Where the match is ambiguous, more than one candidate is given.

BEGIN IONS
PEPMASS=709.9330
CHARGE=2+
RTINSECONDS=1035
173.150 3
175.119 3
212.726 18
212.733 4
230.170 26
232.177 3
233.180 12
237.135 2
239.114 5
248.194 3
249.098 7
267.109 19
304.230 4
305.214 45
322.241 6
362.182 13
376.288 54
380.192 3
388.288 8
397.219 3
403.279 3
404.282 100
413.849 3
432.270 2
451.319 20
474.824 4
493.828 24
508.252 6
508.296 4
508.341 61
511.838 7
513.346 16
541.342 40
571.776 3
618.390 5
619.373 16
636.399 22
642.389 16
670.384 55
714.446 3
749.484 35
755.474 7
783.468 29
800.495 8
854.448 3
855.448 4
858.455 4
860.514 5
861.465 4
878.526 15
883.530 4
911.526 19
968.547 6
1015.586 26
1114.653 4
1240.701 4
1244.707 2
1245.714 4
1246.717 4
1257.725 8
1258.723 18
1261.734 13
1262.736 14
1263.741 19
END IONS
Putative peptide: [TMTpro]-VHELQGK[TMTpro] (confidence 0.99)
Mods: a TMTpro tag on the N-terminus and a TMTpro tag on K7; Theoretical neutral mass: 1417.8538 Da; Cleavages seen: 6 of 6; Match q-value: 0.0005; Precursor neutral mass: 1417.851 Da
Assignments: [(239.11, "HE-CO internal"), (249.10, "HE-H2O internal"), (267.11, "HE internal"), (305.21, "cleaved tag"), (362.18, "HEL-H2O internal"), (376.29, "a1"), (380.19, "HEL internal"), (404.28, "b1"), (451.32, "y1"), (508.25, "HELQ internal"), (508.30, "y6^2"), (508.34, "y2"), (513.35, "a2"), (541.34, "b2"), (618.39, "y3-H2O"), (619.37, "y3-NH3"), (636.40, "y3"), (642.39, "a3"), (670.38, "b3"), (749.48, "y4"), (755.47, "a4"), (783.47, "b4"), (860.51, "y5-H2O"), (878.53, "y5"), (883.53, "a5"), (911.53, "b5"), (968.55, "b6"), (1015.59, "y6")]

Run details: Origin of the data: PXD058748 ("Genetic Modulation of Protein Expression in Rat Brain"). This one is from Rattus norvegicus. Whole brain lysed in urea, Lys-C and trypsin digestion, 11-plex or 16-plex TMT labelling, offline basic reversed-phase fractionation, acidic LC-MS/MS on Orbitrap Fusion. The sample: material: whole brain. Digestion: trypsin. MS2 spectra: HCD, acquired on Orbitrap Fusion.